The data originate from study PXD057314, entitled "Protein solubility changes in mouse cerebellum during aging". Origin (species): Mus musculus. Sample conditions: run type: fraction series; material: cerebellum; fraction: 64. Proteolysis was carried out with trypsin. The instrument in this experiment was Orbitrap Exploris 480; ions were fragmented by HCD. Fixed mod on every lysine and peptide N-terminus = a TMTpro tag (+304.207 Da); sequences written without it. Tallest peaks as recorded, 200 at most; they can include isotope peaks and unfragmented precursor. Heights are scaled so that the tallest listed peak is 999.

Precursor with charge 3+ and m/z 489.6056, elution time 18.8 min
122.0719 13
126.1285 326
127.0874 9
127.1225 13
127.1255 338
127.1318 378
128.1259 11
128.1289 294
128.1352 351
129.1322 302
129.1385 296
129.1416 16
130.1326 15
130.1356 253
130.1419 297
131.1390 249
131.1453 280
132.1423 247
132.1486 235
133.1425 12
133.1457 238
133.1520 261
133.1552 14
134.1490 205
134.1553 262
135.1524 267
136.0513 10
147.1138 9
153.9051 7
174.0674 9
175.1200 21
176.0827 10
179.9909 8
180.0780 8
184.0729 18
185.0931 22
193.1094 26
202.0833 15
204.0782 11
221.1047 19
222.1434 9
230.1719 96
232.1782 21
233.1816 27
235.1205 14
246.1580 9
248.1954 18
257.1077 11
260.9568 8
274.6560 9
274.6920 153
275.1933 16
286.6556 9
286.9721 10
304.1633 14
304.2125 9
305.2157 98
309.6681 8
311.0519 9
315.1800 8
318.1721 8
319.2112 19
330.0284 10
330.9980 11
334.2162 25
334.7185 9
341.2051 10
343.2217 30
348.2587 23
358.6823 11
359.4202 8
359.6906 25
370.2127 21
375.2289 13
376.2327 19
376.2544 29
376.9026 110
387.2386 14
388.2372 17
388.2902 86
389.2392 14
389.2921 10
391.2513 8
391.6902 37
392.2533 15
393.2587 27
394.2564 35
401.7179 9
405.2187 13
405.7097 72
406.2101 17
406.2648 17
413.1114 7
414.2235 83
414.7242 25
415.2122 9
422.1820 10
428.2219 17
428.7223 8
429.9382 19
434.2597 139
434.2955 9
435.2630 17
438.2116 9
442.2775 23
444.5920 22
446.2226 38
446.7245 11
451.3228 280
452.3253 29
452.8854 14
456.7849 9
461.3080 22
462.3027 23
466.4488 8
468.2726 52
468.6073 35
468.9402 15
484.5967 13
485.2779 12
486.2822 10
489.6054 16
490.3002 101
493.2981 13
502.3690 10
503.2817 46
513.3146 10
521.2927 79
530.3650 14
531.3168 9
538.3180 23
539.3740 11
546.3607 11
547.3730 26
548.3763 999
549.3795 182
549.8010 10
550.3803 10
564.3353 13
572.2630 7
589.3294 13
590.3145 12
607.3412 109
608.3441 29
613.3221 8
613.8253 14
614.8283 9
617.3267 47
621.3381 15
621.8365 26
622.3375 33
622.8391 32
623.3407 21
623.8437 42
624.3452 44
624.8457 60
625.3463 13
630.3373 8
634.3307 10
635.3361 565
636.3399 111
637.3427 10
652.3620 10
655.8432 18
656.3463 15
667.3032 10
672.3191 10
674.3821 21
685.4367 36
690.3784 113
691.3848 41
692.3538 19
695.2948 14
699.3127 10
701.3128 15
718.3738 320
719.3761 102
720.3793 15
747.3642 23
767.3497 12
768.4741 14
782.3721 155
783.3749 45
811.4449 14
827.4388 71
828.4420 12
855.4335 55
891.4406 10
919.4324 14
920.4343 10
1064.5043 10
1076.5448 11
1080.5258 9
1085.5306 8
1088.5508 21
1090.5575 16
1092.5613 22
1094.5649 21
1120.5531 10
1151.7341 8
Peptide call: ESNM(+15.99)HPK (confident)
PTMs: oxidation on M4
Elemental formula: C50[13C]14H105N13[15N]4O19S
Precursor mass error: +7.2 ppm
Explained intensity: 77%
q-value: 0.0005
Source protein: RAB7A-interacting MON1-CCZ1 complex subunit 1 (Rimoc1, Q8BR90)
Residues: 112-118
Species: Mus musculus
Stretches of unproven order: none
Assignments: {"126.13": "reporter ion", "127.12": "reporter ion", "127.13": "reporter ion", "127.13": "reporter ion", "128.13": "reporter ion", "128.13": "reporter ion", "128.14": "reporter ion", "129.13": "reporter ion", "129.14": "reporter ion", "129.14": "reporter ion", "130.13": "reporter ion", "130.14": "reporter ion", "130.14": "reporter ion", "131.14": "reporter ion", "131.15": "reporter ion", "132.14": "reporter ion", "132.15": "reporter ion", "133.14": "reporter ion", "133.15": "reporter ion", "133.15": "reporter ion", "133.16": "reporter ion", "134.15": "reporter ion", "134.16": "reporter ion", "135.15": "reporter ion", "184.07": "internal SN-H2O", "202.08": "internal SN", "235.12": "internal HP", "274.69": "y2 2+", "275.19": "y2 2+ M+1", "305.22": "cleaved tag", "343.22": "y3 2+", "406.26": "a1", "434.26": "b1", "434.30": "y1-NH3", "435.26": "b1 M+1", "451.32": "y1", "452.33": "y1 M+1", "468.27": "precursor-CH4SO 3+", "468.61": "precursor-CH4SO 3+ M+1", "468.94": "precursor-CH4SO 3+ M+2", "489.61": "precursor 3+", "493.30": "a2", "503.28": "b2-H2O", "521.29": "b2", "530.37": "y2-H2O", "548.38": "y2", "549.38": "y2 M+1", "550.38": "y2 M+2", "607.34": "a3", "608.34": "a3 M+1", "617.33": "b3-H2O", "635.34": "b3", "636.34": "b3 M+1", "637.34": "b3 M+2", "685.44": "y3", "718.37": "b4-CH4SO", "719.38": "b4-CH4SO M+1", "720.38": "b4-CH4SO M+2", "768.47": "y4-CH4SO", "782.37": "b4", "783.37": "b4 M+1", "855.43": "b5-CH4SO", "891.44": "a5", "919.43": "b5", "920.43": "b5 M+1"}